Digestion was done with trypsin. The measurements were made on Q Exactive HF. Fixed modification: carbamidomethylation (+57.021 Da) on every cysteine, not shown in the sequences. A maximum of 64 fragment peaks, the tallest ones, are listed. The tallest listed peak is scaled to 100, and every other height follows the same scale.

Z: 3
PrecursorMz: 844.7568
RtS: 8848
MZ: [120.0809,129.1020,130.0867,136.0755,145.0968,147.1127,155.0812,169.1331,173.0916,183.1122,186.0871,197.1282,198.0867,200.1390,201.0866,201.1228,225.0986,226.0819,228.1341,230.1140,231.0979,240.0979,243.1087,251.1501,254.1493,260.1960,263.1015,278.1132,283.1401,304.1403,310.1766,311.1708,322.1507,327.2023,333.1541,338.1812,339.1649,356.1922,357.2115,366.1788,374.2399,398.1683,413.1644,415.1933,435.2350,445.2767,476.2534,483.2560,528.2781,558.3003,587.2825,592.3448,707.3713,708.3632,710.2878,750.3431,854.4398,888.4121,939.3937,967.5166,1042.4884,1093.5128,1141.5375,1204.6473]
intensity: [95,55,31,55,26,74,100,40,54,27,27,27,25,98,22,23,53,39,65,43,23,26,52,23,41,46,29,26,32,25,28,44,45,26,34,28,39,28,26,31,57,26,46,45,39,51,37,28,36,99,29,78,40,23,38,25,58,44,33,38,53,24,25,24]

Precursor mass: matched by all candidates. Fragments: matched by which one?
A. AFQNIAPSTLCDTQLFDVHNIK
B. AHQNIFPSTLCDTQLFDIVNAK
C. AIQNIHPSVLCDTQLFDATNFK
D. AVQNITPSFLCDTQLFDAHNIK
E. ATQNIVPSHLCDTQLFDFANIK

E fits best. The b and y ions that match come to 3 for A, 1 for B, 1 for C, 3 for D and 11 for E.

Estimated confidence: confident
Annotation: {"F immonium": 120.0809, "y1-H2O": 129.1020, "y1-NH3": 130.0867, "a2": 145.0968, "y1": 147.1127, "b2-H2O": 155.0812, "b2": 173.0916, "y2": 260.1960, "b3-H2O": 283.1401, "internal PSH-H2O": 304.1403, "internal PSH": 322.1507, "internal NIV": 327.2023, "internal FAN": 333.1541, "internal SHL": 338.1812, "internal QNI": 356.1922, "y3-NH3": 357.2115, "y3": 374.2399, "b4-NH3": 398.1683, "b4": 415.1933, "internal PSHL": 435.2350, "y4": 445.2767, "b5": 528.2781, "y5": 592.3448, "y6": 707.3713, "internal PSHLCD": 710.2878, "y7": 854.4398, "y8": 967.5166}
Another precursor seems to contribute: KEFAPAEDPGVISVTEIYNYYK/3 at m/z 845.09, with y2 310.1766, b4 476.2534, y4 587.2825, y5 750.3431, b8 888.4121, b10 1042.4884, y8 1093.5128